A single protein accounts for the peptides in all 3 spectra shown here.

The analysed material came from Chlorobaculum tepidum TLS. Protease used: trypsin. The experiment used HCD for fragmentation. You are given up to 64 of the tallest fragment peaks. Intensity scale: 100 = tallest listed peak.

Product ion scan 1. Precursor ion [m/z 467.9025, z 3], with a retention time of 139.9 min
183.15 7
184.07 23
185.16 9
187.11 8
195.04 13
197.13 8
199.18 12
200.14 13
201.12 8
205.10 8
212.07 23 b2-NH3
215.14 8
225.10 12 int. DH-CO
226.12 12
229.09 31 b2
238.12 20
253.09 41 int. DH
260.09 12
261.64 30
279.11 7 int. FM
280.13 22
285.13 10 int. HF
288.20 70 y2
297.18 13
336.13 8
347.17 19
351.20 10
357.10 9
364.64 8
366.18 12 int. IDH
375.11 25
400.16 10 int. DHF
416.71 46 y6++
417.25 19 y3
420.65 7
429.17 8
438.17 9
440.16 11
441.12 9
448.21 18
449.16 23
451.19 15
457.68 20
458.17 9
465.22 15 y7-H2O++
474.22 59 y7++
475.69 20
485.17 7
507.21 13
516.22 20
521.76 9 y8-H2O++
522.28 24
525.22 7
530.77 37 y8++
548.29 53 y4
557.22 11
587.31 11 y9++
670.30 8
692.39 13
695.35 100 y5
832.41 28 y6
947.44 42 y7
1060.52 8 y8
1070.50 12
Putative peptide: NNIIDHFMEIR
Match probability: 99%

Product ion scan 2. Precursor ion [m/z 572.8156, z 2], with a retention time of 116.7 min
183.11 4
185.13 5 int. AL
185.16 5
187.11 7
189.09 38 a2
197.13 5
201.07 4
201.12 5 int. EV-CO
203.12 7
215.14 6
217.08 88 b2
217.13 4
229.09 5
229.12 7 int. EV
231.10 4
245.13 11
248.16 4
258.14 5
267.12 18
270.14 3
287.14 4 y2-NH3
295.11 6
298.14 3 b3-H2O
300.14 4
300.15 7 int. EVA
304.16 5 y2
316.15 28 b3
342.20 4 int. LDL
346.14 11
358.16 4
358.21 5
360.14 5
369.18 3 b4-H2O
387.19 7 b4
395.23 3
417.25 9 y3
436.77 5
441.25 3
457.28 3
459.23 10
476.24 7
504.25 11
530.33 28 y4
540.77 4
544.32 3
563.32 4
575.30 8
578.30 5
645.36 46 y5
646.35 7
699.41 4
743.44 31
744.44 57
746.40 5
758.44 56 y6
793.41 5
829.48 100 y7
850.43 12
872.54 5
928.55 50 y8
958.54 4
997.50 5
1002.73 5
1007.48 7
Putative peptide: SEVALDLIER
Match probability: 99%

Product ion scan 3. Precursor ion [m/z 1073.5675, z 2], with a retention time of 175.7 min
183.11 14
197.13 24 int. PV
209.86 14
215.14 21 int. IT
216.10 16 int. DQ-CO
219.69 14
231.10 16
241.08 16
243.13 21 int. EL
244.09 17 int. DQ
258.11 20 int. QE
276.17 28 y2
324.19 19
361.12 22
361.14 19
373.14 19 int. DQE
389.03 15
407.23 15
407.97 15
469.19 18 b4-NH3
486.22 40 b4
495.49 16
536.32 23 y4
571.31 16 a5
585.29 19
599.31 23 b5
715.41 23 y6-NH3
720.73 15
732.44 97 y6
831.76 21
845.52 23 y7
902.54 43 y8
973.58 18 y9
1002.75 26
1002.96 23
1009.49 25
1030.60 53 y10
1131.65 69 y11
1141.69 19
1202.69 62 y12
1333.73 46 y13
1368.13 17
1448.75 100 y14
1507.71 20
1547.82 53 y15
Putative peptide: LDQELVDMATGAGIPVFITR
Match probability: 99%

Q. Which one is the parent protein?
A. HPr kinase/phosphorylase (hprK, Q8KBZ7).

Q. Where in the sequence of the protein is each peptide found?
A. LDQELVDMATGAGIPVFITR (109-128), SEVALDLIER (175-184), NNIIDHFMEIR (210-220).

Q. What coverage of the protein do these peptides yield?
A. 12% (41 of 342 residues).